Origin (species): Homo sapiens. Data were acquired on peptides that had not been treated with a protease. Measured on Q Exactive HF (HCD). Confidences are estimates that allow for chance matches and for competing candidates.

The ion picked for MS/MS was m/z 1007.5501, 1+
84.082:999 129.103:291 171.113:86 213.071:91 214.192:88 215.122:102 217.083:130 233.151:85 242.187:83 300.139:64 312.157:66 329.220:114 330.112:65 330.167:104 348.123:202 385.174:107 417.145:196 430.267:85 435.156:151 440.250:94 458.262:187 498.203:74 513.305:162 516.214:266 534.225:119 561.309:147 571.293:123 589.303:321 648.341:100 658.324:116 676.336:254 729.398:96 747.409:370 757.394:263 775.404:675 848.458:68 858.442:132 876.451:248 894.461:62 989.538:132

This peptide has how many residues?
9 residues in total.

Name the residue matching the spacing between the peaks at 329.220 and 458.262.
A residue mass of 129.043, that of glutamate (E), matches the observed gap of 129.042.

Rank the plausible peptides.
  KLSEMSVTL | confident, 99%

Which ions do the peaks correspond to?
84.082 imm. K-NH3, 775.404 b7, 747.409 a7, 589.303 b5, 757.394 b7-H2O, 676.336 b6, 876.451 b8, 348.123 int SEM, 458.262 b4, 435.156 int SEMS, 561.309 a5, 989.538 parent-H2O, 858.442 b8-H2O, 217.083 int SE, 571.293 b5-H2O, 658.324 b6-H2O, 329.220 b3, 330.167 int LSE, 648.341 a6, 440.250 b4-H2O, 214.192 a2, 233.151 y2, 430.267 a4, 242.187 b2, 848.458 a8, 312.157 int LSE-H2O, 330.112 int SEM-H2O

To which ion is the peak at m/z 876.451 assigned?
m/z 876.451 represents b8, namely the first 8 residues (KLSEMSVT), charge 1+.

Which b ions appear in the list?
b2, b3, b4, b5, b6, b7 and b8.

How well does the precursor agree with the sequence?
A theoretical m/z of 1007.5442 puts the error at +5.9 ppm.